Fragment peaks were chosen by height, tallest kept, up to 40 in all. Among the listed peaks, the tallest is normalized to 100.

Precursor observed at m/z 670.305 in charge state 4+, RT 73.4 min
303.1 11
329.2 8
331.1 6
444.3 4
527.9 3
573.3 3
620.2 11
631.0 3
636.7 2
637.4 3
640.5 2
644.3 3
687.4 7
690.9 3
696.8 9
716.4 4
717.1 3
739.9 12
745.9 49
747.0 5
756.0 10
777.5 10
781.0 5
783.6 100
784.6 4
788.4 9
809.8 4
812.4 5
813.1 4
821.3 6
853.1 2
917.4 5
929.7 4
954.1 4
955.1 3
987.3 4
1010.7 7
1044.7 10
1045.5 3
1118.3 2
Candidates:
- (+57.02)-C(+57.02)LLFDDSFLHTAFHEGSAEDGPR (likely)
Neutral mass: 2677.191 Da
Ions assigned: 303.1 is a2+ | 329.2 is y3+ | 331.1 is b2+ | 527.9 is y10++ | 620.2 is y17+++ | 636.7 is y12++ | 644.3 is y6+ | 687.4 is y13++ | 696.8 is y19+++ or b18-H2O+++ | 745.9 is y20+++ or b19+++ | 756.0 is y14++ | 777.5 is y21-H2O+++ | 783.6 is y21+++ | 788.4 is y8+ | 812.4 is y15++ | 813.1 is b13++ | 821.3 is b6+ | 917.4 is y9+ | 1044.7 is y19++ or b18-H2O++

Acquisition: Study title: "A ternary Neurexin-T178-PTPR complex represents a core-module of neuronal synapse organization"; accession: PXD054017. Species in the dataset: Mus musculus and Rattus norvegicus. The sample: material: brain membrane fraction; treatment: affinity purification with anti-GBRG2; method: Orbitrap Elite, CID top10. The enzyme used for digestion was trypsin. How were the ions fragmented? By CID. Fragment tolerance: 0.5 m/z.